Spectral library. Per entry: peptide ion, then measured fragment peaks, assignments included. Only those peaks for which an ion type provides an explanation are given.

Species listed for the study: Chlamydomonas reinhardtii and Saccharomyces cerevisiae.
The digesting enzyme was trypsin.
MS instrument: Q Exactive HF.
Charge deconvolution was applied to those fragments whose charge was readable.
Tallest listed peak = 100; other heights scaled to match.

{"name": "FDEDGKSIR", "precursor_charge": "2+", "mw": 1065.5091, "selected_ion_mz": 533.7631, "peaks": [[84.045, 13, "immonium E-18"], [84.081, 53, "immonium K-17"], [86.097, 64, "immonium L/I"], [88.040, 8, "immonium D"], [102.056, 19, "immonium E"], [112.087, 12, "immonium R-17"], [120.081, 100, "immonium F"], [158.093, 10, "y1-17"], [175.119, 79, "y1"], [235.108, 26, "a2"], [263.103, 39, "b2"], [280.679, 7, "y5^2+"], [375.236, 18, "y3"], [560.352, 47, "y5"], [675.378, 25, "y6"], [786.412, 38, "y7-18"], [804.420, 48, "y7"], [902.422, 14, "y8-17"], [919.447, 60, "y8"]]}
Confidence: 0.99

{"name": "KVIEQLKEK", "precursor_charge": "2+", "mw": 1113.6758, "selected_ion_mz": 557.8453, "peaks": [[84.045, 3, "immonium E-18"], [84.081, 40, "immonium K-17"], [86.097, 16, "immonium L/I"], [101.071, 3, "immonium Q"], [101.108, 4, "a1"], [102.055, 4, "immonium E"], [129.102, 100, "y1-18"], [130.087, 18, "y1-17"], [147.113, 37, "y1"], [228.171, 3, "b2"], [258.146, 6, "y2-18"], [276.156, 3, "y2"], [549.329, 6, "parent-17^2+"], [774.432, 4, "y6"], [887.528, 15, "y7"]]}
Confidence: 0.98